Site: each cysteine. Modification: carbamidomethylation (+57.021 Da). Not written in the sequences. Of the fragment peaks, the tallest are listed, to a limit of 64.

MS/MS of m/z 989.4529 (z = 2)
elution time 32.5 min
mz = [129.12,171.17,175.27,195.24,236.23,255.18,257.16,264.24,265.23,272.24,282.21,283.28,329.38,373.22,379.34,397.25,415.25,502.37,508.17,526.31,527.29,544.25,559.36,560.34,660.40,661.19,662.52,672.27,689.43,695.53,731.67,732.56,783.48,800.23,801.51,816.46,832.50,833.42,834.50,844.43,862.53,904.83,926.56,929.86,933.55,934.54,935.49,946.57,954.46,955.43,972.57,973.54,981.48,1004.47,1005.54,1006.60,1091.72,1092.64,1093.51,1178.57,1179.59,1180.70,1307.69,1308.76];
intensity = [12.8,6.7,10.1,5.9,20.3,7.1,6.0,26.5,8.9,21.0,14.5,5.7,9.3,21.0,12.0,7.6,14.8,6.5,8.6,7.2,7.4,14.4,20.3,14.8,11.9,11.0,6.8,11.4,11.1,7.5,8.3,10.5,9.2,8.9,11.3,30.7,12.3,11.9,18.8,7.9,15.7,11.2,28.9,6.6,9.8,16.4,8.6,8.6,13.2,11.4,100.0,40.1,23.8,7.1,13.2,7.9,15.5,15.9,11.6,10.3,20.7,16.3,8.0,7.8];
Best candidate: [+42.0106]-EKDEQQSSATTATGETPR
Assignment confidence: 90%
Not ruled out: -
PTMs: acetylation on the N-terminus
Monoisotopic mass: 1976.8923 Da
Cleavages seen: 13 of 17
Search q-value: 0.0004
Observed mass: 1976.891 Da
Marked peaks: 175.27 [y1]; 255.18 [y2-17]; 272.24 [y2 or a2]; 282.21 [b2-18]; 373.22 [y3]; 397.25 [b3-18]; 415.25 [b3]; 502.37 [y4]; 526.31 [b4-18]; 527.29 [b4-17]; 544.25 [b4]; 559.36 [y5]; 660.40 [y6]; 672.27 [b5]; 783.48 [b6-17]; 832.50 [y8]; 933.55 [y9]; 946.57 [a8]; 1004.47 [y10]; 1091.72 [y11]; 1178.57 [y12]

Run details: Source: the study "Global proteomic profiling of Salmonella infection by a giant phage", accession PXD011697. Experimental condition: organism: Salmonella enterica serovar Typhimurium; material: cells; medium: M9CA medium with glucose. enzyme=trypsin. Acquired on Orbitrap Fusion Lumos. Fragments were measured at unit resolution, so match them within 0.5 m/z.